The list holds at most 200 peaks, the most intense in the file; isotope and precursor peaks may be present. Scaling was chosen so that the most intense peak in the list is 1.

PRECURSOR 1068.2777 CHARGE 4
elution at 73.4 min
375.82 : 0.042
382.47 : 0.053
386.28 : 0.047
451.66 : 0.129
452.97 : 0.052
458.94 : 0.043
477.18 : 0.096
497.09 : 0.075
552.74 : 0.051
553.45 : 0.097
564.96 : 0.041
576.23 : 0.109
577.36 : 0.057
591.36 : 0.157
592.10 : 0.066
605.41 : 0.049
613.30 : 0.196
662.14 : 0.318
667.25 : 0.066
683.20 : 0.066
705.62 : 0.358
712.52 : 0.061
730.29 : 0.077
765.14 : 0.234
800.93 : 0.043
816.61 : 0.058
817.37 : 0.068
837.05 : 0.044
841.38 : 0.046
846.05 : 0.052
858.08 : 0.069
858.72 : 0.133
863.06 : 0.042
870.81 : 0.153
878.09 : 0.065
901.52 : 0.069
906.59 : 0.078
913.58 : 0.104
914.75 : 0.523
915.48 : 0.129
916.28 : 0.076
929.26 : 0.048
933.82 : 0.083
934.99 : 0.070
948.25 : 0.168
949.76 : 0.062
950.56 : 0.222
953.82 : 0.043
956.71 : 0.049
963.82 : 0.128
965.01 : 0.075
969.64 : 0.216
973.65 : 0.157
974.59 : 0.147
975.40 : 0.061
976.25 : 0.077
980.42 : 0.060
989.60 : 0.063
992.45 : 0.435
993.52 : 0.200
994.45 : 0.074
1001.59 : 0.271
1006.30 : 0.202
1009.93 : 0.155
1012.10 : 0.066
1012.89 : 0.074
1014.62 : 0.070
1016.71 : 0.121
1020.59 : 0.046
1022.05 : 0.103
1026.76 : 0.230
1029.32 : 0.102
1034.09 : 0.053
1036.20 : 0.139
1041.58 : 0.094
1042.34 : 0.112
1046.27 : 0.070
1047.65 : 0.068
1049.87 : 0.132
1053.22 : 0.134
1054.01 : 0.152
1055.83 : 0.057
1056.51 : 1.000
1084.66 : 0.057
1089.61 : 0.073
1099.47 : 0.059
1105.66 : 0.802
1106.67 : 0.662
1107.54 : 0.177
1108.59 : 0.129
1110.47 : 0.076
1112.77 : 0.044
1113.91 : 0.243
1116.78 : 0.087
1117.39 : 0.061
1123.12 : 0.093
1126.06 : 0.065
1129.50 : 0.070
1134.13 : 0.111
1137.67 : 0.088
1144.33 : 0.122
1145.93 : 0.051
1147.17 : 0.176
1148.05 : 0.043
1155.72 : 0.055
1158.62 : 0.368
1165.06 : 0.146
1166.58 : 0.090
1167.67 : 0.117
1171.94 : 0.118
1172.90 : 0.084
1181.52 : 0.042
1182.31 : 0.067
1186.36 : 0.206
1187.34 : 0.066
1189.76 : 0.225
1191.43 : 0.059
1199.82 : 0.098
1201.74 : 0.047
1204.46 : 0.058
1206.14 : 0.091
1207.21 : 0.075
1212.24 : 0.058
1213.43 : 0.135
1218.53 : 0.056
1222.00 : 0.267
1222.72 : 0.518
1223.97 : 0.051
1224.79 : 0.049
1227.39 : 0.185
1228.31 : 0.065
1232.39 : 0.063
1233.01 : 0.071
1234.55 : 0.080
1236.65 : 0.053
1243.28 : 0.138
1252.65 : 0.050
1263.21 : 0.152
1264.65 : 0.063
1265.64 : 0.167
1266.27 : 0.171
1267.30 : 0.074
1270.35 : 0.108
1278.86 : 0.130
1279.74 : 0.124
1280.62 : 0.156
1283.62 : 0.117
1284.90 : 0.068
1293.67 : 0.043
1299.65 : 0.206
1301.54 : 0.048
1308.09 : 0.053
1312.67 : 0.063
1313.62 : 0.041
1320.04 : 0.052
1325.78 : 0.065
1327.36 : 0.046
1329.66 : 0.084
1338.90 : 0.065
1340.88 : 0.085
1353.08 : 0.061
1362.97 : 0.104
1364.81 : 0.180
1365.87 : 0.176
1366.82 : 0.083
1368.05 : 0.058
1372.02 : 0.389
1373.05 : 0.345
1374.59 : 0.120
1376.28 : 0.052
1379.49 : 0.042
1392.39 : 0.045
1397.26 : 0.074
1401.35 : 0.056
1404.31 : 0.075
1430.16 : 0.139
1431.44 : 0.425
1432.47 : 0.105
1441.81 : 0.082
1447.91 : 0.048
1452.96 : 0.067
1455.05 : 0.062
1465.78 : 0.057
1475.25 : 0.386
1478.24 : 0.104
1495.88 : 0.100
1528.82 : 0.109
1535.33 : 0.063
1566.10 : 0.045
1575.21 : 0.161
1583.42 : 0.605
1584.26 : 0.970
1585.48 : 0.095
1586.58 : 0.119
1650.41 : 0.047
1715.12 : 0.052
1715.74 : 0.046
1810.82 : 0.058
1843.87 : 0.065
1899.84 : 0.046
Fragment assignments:
  477.18 y2
  576.23 y3
  973.65 y7
  613.30 y9²⁺
  662.14 y10²⁺
  705.62 y11²⁺
  1020.59 y16²⁺
  1186.36 y19²⁺
  1278.86 y21²⁺
  1372.02 y22²⁺
  1583.42 y25²⁺
  591.36 b3
  992.45 b7
  1105.66 b8
  1528.82 b11
  1899.84 b14
  1374.59 b21²⁺
  1431.44 b22²⁺
  914.75 y14²⁺ or y22³⁺
  1222.00 b19²⁺ or y20²⁺
  1265.64 b20²⁺ or y31³⁺
  993.52 b7+i
  1106.67 b8+i
Shortlist:
#1 [TMT6plex]-VFDPSC[Carbamidomethyl]GLPYYWNADTDLVSW[Dioxidation]LSPHDPNSVVTK[TMT6plex] | 90%
Intensity explained: 26%; Bond coverage: 14 of 32; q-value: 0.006; Taxon: Homo sapiens; Neutral mass: 4269.082 Da; Order not fixed by the main ion series: V1-D3, P4-G7, P9-Y11, N13-A14, D15-D17, L18-W21, H25-D26, P27-V30, T32-K33

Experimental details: Sample source (organism): Homo sapiens. The study evaluates how the choice of heating temperatures affects the sensitivity of the proteome integral solubility alteration (PISA) thermal shift assay. Human cell line lysate was treated with a ligand (here 10 mM NAD) or control, heated at selected temperatures (52 and 54 °C), and the soluble fractions were compared by TMT-based quantitative proteomics. The sample: material: cell line lysate. Digestion was done with trypsin. The instrument was Orbitrap Fusion, and the fragmentation method was CID. Fragments were measured at unit resolution, so match them within 0.5 m/z.